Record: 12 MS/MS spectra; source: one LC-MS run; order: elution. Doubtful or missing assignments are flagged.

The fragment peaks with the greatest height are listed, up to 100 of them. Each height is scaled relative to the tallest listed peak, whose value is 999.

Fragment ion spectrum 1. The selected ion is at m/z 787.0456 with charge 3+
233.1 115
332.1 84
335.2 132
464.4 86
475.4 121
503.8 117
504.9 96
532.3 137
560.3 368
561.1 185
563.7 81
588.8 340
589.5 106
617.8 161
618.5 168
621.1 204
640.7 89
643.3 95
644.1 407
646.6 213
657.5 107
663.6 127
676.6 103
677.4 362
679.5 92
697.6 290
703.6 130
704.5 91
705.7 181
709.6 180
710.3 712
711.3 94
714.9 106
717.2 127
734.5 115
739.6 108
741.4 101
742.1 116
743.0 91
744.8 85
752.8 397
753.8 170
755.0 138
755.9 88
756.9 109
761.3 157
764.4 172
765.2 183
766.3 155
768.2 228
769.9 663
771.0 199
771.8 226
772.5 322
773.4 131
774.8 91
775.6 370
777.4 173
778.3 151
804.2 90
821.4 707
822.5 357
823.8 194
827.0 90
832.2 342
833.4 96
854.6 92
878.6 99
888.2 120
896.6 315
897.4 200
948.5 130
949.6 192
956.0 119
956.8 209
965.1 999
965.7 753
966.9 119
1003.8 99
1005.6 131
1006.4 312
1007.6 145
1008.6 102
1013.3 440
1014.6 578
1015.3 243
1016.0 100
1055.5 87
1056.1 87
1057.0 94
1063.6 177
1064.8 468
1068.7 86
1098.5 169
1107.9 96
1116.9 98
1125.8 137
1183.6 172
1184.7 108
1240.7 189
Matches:
1. TMVVHEKQD[Carbamidomethyl]DLGKGGNEESTK | low
2. TMVVHEK[Carbamidomethyl]QDDLGKGGNEESTK | very low
3. TMVVHEKQDD[Carbamidomethyl]LGKGGNEESTK | very low
Too few site-determining ions to place the modification firmly.
Neutral mass: 2358.115 Da
Marked peaks, assuming the first:
335.2,y3
464.4,y4
764.4,y7
821.4,y8
949.6,y9
1006.4,y10
503.8,y10 2+
560.3,y11 2+
617.8,y12 2+
832.2,y15 2+
896.6,y16 2+
965.1,y17 2+
1014.6,y18 2+
233.1,b2
332.1,b3
1240.7,b10
621.1,b10 2+
677.4,b11 2+
769.9,b13 2+
827.0,b15 2+
948.5,b17 2+
1013.3,b18 2+
822.5,y8 iso1
1007.6,y10 iso1

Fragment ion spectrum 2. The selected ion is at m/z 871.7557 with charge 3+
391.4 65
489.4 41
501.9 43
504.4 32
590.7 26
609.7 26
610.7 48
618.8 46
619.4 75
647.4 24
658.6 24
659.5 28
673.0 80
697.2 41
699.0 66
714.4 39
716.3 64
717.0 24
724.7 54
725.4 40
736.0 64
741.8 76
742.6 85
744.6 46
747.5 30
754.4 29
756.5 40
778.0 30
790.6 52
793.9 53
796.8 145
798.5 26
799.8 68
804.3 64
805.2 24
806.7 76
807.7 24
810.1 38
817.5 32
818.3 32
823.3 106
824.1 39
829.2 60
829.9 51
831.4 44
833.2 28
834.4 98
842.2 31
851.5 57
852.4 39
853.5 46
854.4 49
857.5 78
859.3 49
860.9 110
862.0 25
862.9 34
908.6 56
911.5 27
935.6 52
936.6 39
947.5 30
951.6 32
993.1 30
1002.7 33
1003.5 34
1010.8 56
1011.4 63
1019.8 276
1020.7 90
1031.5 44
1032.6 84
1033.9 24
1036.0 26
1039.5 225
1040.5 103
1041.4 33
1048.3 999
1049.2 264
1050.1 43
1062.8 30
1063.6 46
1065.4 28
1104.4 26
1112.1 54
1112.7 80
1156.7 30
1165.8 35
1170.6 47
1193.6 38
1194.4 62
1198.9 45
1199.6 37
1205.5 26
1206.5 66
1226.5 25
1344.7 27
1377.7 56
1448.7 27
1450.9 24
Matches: no confident match
Neutral mass: 2612.245 Da

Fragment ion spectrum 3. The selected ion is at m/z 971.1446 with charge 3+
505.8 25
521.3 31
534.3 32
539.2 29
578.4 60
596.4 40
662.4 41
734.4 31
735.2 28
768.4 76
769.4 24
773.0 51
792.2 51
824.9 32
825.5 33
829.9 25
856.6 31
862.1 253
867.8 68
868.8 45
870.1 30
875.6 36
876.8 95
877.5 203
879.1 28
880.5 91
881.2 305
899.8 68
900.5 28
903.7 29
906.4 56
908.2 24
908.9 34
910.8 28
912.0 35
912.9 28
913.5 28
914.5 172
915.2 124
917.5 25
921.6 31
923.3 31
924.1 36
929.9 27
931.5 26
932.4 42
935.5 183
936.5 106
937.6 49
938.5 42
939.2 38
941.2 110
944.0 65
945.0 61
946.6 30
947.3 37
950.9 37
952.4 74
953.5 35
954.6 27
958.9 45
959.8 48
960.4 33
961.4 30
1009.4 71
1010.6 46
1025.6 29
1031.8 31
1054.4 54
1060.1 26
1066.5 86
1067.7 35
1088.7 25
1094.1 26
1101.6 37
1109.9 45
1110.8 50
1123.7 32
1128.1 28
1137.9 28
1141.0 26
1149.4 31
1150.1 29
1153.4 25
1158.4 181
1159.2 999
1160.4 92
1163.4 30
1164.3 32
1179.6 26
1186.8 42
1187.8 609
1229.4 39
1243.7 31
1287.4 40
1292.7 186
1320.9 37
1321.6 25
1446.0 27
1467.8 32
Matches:
1. GLTGPIGPP[Oxidation]GPAGAP[Oxidation]GDKGEAGP[Oxidation]SGPP[Oxidation]GPTGAR | low
2. GLTGPIGPPGP[Oxidation]AGAP[Oxidation]GDKGEAGP[Oxidation]SGPP[Oxidation]GPTGAR | very low
Too few site-determining ions to place the modification firmly.
Neutral mass: 2910.412 Da
Marked peaks, assuming the first:
768.4,y8
825.5,y9
1467.8,y16
876.8,y19 2+
941.2,y21 2+
1158.4,y26 2+
862.1,y29 3+
881.2,y30 3+
914.5,y31 3+
539.2,b6
596.4,b7
960.4,b11
1088.7,b13
769.4,y8 iso1

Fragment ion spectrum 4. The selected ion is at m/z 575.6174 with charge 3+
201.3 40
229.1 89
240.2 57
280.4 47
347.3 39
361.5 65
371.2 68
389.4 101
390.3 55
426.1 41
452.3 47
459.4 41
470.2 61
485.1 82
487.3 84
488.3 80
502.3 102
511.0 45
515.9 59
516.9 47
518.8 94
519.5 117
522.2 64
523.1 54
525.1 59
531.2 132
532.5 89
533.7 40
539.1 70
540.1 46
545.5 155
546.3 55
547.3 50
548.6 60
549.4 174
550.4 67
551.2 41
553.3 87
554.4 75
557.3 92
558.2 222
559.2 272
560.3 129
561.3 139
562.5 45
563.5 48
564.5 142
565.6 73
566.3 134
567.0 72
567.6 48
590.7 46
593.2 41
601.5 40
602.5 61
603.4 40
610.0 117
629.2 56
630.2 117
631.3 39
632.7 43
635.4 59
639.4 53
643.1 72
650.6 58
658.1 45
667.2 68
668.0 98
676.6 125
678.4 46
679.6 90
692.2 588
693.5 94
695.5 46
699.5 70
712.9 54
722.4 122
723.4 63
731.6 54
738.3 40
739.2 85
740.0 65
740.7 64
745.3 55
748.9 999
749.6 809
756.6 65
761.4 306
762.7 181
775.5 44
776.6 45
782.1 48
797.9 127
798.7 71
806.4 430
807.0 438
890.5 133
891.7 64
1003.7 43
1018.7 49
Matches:
1. LN[Deamidated]YKPQEEYPDLSK | fairly high
2. LNYKPQ[Deamidated]EEYPDLSK | very low
Too few site-determining ions to place the modification firmly.
Matched intensity: 21%
From protein: Creatine kinase M-type (Ckm, P07310)
Neutral mass: 1723.830 Da
Marked peaks, assuming the first:
347.3,y3
559.2,y5
722.4,y6
748.9,y12 2+
806.4,y13 2+
229.1,b2
745.3,b6
502.3,b8 2+ or b4-H2O
560.3,y5 iso1
723.4,y6 iso1

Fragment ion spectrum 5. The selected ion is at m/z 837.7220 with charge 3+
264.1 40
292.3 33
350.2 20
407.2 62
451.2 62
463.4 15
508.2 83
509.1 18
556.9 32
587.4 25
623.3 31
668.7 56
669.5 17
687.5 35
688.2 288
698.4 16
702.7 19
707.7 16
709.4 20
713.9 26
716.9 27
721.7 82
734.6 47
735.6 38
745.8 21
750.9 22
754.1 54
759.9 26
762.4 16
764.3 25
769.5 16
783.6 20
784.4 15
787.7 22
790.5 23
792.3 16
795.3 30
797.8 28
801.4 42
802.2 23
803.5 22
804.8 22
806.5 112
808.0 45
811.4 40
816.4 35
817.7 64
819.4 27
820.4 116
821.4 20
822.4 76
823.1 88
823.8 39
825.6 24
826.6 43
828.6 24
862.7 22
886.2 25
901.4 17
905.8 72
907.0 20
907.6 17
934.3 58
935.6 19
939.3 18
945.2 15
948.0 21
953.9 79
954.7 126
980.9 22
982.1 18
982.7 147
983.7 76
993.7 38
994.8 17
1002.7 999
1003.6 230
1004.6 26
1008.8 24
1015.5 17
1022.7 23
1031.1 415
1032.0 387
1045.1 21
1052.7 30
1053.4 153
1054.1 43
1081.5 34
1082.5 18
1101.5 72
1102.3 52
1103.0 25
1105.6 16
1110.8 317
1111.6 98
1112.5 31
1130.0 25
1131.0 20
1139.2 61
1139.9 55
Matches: no reliable match
Neutral mass: 2510.144 Da

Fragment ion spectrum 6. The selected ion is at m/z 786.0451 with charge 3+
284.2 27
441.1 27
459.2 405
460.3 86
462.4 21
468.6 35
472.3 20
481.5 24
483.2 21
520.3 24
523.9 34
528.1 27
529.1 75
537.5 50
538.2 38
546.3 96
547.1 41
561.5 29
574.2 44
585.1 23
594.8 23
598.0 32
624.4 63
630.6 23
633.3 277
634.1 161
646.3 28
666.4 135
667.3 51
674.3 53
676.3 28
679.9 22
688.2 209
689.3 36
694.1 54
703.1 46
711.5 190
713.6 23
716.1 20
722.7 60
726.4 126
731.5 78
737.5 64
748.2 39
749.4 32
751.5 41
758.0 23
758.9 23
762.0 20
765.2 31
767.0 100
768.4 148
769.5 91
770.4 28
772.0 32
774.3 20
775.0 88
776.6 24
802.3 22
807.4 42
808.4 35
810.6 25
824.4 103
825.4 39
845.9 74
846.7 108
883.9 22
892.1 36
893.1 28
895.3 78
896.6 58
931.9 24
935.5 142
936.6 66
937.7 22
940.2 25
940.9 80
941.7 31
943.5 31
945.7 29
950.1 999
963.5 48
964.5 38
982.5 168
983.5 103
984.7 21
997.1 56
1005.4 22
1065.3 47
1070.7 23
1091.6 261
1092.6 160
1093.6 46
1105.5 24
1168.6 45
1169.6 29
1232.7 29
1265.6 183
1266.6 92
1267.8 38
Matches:
1. [Carbamidomethyl]-DIKHDPSLQPWSASYDPGSAK | very low
2. D[Carbamidomethyl]IKHDPSLQPWSASYDPGSAK | very low
3. DIKHD[Carbamidomethyl]PSLQPWSASYDPGSAK | very low
4. DIKH[Carbamidomethyl]DPSLQPWSASYDPGSAK | very low
Too few site-determining ions to place the modification firmly.
Neutral mass: 2355.113 Da
Marked peaks, assuming the first:
459.2,y5
824.4,y8
895.3,y9
982.5,y10
1168.6,y11
1265.6,y12
633.3,y12 2+
845.9,y16 2+
666.4,b5
963.5,b8
1091.6,b9
546.3,b9 2+
688.2,b11 2+
767.0,b13 2+
1105.5,b20 2+
807.4,y8-NH3
935.5,a8
460.3,y5 iso1
667.3,b5 iso1
825.4,y8 iso1
983.5,y10 iso1
1169.6,y11 iso1
1266.6,y12 iso1

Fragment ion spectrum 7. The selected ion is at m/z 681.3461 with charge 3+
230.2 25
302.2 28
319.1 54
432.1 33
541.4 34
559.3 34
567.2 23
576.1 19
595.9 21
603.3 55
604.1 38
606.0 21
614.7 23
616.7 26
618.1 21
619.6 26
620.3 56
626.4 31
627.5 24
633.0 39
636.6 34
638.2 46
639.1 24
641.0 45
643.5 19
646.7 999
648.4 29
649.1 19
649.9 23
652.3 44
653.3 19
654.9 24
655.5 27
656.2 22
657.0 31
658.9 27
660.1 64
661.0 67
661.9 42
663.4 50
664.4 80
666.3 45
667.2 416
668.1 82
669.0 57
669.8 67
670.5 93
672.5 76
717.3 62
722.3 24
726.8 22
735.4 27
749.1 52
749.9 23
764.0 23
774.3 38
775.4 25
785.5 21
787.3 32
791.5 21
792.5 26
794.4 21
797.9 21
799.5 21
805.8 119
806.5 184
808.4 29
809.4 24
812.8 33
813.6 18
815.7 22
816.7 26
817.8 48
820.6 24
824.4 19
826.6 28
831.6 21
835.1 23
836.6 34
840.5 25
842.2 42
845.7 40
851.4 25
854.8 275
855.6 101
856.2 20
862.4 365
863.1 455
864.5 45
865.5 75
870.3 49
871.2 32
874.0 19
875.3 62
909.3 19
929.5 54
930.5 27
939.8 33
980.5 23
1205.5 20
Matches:
1. [Carbamyl]-FKLNYKPQEEYPDLSK | low
2. FK[Carbamyl]LNYKPQEEYPDLSK | very low
Too few site-determining ions to place the modification firmly.
From protein: Creatine kinase M-type (Ckm, P07310)
Neutral mass: 2041.016 Da
Marked peaks, assuming the first:
559.3,y5
851.4,y7
980.5,y8
667.2,y11 2+
805.8,y13 2+
862.4,y14 2+

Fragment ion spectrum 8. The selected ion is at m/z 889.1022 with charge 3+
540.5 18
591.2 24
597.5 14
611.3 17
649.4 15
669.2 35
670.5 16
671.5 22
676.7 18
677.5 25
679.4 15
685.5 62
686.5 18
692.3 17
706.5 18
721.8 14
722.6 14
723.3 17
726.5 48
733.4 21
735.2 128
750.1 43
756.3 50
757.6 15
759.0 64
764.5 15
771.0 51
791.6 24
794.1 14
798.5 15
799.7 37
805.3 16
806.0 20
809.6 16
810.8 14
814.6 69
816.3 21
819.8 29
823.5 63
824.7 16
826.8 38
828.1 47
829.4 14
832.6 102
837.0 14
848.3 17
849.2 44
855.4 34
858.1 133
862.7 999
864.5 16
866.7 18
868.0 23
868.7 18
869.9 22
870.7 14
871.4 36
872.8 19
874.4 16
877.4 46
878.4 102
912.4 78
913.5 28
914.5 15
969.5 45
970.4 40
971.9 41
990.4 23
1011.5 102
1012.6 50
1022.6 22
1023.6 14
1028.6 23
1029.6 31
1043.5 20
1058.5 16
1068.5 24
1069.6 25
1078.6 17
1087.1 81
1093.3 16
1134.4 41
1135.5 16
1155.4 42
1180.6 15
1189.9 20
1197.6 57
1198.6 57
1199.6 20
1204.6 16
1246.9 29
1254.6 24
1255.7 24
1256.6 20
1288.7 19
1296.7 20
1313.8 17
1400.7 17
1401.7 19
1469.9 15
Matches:
1. GIWHNDNK[Carbamidomethyl]SFLVWVNEEDHLR | low
Neutral mass: 2664.285 Da
Marked peaks:
669.2,y5
912.4,y7
1011.5,y8
1197.6,y9
1029.6,y16 2+
832.6,y19 3+
1022.6,b8
685.5,b11 2+
735.2,b12 2+
828.1,b13 2+
877.4,b14 2+
913.5,y7 iso1
1012.6,y8 iso1
1023.6,b8 iso1

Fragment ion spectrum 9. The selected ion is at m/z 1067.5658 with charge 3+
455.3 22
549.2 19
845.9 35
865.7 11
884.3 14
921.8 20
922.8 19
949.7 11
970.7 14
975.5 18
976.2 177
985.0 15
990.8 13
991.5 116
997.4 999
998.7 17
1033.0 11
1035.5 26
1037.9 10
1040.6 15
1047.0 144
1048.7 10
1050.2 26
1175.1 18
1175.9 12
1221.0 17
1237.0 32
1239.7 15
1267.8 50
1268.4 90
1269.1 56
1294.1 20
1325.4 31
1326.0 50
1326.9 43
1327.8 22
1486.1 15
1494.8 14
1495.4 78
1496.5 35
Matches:
1. VIPELN[Deamidated]GKLTGM[Oxidation]AFRVPTPNVSVVDLTC[Carbamidomethyl]R | low
2. VIPELNGKLTGM[Oxidation]AFRVPTPN[Deamidated]VSVVDLTC[Carbamidomethyl]R | very low
3. VIPELNGKLTGMAFRVP[Oxidation]TPN[Deamidated]VSVVDLTC[Carbamidomethyl]R | very low
4. VIPELNGKLTGMAFRVPTP[Oxidation]N[Deamidated]VSVVDLTC[Carbamidomethyl]R | very low
Too few site-determining ions to place the modification firmly.
Neutral mass: 3199.676 Da
Marked peaks, assuming the first:
1267.8,y23 2+
1325.4,y24 2+

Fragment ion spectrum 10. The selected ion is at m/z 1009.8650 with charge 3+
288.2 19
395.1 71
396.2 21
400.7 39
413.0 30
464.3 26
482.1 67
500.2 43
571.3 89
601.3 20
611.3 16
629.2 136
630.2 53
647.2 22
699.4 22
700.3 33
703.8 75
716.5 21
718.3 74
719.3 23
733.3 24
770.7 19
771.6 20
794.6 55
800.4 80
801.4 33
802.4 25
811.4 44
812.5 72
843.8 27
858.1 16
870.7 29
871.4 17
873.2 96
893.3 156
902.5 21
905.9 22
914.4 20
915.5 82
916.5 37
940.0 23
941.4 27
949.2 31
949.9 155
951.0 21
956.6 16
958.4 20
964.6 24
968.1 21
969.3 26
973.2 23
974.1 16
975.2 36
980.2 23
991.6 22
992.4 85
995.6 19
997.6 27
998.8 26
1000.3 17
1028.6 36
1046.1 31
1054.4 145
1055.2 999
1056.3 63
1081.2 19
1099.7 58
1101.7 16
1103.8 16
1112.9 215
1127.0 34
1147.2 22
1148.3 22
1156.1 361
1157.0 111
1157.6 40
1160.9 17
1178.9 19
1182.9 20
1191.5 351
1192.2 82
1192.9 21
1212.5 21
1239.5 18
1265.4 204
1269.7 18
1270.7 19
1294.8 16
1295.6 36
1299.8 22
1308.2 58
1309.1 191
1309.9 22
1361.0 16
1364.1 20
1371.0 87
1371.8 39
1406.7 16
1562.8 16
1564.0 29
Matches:
1. EATE[Dehydrated]SFASDPILYRPVAVALDTKGPEIR | very low
2. EAT[Dehydrated]ESFASDPILYRPVAVALDTKGPEIR | very low
3. E[Dehydrated]ATESFASDPILYRPVAVALDTKGPEIR | very low
Too few site-determining ions to place the modification firmly.
From protein: Pyruvate kinase PKM (Pkm, P52480)
Neutral mass: 3026.573 Da
Marked peaks, assuming the first:
571.3,y5
699.4,y6
800.4,y7
915.5,y8
1028.6,y9
1099.7,y10
733.3,y14 2+
811.4,y15 2+
893.3,y16 2+
949.9,y17 2+
1054.4,y19 2+
1191.5,y22 2+
1308.2,y24 2+
413.0,b4
500.2,b5
647.2,b6
718.3,b7
1562.8,b14
1371.0,b26 2+
395.1,b4-H2O
629.2,b6-H2O
700.3,b7-H2O
1156.1,y21 2+ or b22-H2O 2+
396.2,b4-H2O iso1
630.2,b6-H2O iso1
719.3,b7 iso1
801.4,y7 iso1
916.5,y8 iso1

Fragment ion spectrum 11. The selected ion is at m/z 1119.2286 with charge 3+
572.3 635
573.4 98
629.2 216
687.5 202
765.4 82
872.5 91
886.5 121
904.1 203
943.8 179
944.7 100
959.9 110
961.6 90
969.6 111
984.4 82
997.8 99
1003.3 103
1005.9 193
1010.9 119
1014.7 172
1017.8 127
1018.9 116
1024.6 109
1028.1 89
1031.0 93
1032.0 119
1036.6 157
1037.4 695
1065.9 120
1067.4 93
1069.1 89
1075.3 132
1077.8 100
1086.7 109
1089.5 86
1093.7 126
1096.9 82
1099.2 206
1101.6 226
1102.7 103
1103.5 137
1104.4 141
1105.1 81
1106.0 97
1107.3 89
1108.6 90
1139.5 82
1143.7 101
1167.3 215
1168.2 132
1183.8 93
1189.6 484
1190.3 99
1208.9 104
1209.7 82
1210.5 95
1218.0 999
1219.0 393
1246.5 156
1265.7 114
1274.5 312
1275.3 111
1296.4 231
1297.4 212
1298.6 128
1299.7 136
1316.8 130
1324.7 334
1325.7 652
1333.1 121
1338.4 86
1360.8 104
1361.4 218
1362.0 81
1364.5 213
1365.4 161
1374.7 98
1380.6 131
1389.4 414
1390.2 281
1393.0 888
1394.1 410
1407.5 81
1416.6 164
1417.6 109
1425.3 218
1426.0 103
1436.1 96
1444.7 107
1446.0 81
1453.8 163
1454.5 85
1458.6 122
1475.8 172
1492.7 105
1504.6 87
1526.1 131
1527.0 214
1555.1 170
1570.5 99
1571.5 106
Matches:
1. TFTTQETITNAETAKEWFLEAAK[Carbamidomethyl]DPSAVAK | very low
2. TFTTQETITNAETAKEWFLEAAKD[Carbamidomethyl]PSAVAK | very low
Too few site-determining ions to place the modification firmly.
Neutral mass: 3354.664 Da
Marked peaks, assuming the first:
572.3,y6
687.5,y7
872.5,y8
1014.7,y10
1143.7,y11
1167.3,y21 2+
1218.0,y22 2+
1274.5,y23 2+
1324.7,y24 2+
1389.4,y25 2+
1107.3,b19 2+
1393.0,b24 2+
573.4,y6 iso1

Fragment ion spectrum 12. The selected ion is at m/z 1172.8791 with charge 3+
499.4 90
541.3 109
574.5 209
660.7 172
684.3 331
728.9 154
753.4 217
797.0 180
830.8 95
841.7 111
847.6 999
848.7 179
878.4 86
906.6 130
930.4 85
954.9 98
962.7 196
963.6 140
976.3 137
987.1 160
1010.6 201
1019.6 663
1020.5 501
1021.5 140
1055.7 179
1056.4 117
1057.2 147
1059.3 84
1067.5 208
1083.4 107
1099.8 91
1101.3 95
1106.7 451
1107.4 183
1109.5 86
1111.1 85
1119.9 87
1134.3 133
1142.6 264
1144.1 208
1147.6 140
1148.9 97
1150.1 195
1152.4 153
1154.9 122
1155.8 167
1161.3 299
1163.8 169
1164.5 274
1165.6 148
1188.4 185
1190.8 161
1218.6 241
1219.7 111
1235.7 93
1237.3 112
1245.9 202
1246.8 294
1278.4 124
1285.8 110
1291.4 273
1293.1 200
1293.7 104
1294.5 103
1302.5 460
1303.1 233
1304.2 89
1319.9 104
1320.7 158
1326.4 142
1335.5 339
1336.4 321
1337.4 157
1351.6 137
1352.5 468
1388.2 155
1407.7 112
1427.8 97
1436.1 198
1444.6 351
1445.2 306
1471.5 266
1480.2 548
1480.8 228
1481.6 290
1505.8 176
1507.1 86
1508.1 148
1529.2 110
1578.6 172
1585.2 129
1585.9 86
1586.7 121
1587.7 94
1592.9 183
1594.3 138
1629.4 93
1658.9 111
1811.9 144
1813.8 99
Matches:
1. AEGSDVANAVLDGADC[Carbamidomethyl]IMLSGETAKGDYPLEAVR + a sodium ion in place of a proton (+21.982 Da) (site open) | fairly high
From protein: Pyruvate kinase PKM (Pkm, P52480)
Neutral mass: 3515.615 Da
Marked peaks:
684.3,y6
847.6,y7
1019.6,y9
1147.6,y10
574.5,y10 2+
1218.6,y11
1505.8,y14
1592.9,y15
1055.7,y19 2+
1148.9,y21 2+
1245.9,y23 2+
1302.5,y24 2+
1351.6,y25 2+
1444.6,y27 2+
1480.2,y28 2+
1529.2,y29 2+
1658.9,y32 2+
1164.5,b12
1407.7,b15
1811.9,b18
906.6,b18 2+
1099.8,b22 2+
1150.1,b23 2+
1278.4,b26 2+
1335.5,b27 2+
541.3,b6-H2O
1586.7,b31 2+ or y30 2+
848.7,y7 iso1
1020.5,y9 iso1
1165.6,b12 iso1
1219.7,y11 iso1

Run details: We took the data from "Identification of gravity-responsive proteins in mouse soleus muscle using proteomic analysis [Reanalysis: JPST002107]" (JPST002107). The sample analysed here came from Mus musculus. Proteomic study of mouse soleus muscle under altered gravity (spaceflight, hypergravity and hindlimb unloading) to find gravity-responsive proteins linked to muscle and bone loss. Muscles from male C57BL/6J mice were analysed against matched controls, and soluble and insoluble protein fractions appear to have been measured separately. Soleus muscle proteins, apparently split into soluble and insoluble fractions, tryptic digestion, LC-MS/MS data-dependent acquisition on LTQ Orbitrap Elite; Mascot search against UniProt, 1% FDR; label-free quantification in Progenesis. Protease used: trypsin. Acquisition instrument: LTQ Orbitrap Elite. Fragment tolerance: 0.5 m/z.